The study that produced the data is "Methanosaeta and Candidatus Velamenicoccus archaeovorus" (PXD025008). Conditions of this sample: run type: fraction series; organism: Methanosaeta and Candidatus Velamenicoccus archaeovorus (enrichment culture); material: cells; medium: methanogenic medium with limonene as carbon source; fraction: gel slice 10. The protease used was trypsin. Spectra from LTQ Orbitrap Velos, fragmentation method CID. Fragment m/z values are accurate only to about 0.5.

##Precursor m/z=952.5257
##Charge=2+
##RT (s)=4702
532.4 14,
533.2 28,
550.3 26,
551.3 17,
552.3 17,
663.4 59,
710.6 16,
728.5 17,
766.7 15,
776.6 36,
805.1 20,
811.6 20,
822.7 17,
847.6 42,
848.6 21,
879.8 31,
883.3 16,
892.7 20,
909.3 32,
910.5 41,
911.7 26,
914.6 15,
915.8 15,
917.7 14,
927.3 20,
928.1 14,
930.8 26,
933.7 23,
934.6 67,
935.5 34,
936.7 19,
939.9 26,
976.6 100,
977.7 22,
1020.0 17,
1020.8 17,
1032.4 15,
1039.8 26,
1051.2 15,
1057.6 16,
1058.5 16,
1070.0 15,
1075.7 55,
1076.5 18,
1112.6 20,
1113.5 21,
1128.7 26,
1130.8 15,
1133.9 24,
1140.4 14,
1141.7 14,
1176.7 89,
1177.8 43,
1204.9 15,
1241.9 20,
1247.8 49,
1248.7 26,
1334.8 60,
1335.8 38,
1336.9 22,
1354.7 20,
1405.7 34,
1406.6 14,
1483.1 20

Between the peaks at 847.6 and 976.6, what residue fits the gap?
Taking the difference yields 129.0, in agreement with glutamate (E), residue mass 129.0.

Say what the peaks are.
* 550.3 = y4
* 663.4 = y5
* 776.6 = y6
* 847.6 = y7
* 976.6 = y8
* 1075.7 = y9
* 1176.7 = y10
* 1247.8 = y11
* 1334.8 = y12
* 1405.7 = y13
* 728.5 = b9
* 1057.6 = b12
* 1128.7 = b13
* 1241.9 = b14
* 1354.7 = b15
* 532.4 = y4-H2O
* 910.5 = b11-H2O
* 848.6 = y7 M+1
* 977.7 = y8 M+1
* 1076.5 = y9 M+1
* 1177.8 = y10 M+1
* 1248.7 = y11 M+1
* 1335.8 = y12 M+1
* 1406.6 = y13 M+1

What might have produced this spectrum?
VGLTGAASATVEALIQQFK [confident, 99%]

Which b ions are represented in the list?
b9, b12, b13, b14 and b15.